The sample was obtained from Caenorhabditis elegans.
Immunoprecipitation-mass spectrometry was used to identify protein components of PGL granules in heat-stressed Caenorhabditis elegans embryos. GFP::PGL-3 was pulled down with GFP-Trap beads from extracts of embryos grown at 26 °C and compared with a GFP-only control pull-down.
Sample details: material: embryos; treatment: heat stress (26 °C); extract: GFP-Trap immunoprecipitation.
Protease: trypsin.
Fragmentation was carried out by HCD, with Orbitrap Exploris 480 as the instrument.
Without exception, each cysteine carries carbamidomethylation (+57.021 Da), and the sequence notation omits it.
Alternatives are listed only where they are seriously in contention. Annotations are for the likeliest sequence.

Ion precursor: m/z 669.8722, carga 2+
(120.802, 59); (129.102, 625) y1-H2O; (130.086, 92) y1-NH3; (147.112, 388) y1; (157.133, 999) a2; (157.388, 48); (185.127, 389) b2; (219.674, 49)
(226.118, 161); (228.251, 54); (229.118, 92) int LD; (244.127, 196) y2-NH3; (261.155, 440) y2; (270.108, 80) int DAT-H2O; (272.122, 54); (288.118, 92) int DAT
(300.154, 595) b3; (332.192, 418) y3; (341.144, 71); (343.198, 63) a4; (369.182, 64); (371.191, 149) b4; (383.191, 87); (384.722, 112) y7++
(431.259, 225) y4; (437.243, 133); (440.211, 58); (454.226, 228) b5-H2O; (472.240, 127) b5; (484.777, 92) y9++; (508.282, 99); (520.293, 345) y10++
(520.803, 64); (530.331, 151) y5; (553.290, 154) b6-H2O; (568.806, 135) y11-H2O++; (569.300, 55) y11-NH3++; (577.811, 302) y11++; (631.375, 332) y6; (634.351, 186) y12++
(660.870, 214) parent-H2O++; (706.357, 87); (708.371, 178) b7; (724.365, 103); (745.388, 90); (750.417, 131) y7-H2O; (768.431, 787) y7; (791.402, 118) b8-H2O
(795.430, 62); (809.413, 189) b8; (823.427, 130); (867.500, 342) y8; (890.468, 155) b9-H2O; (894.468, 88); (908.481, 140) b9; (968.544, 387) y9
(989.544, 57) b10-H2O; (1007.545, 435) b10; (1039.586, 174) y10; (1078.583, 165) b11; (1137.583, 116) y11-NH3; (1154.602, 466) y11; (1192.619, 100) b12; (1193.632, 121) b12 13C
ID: ALDATVHTVVANK
Certainty: 99%
Mods: none
Elemental formula: C58H99N17O19
Calculated mass: 1337.7303 Da
Precursor mass error: -0.3 ppm
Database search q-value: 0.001
From protein: Protein disulfide-isomerase A6 homolog (pdi-6, Q11067)
Location: 219-231
Species: Caenorhabditis elegans
Measured neutral mass: 1337.730 Da
Peptide ends: one end was not made by the enzyme
Residues the ladder does not order: none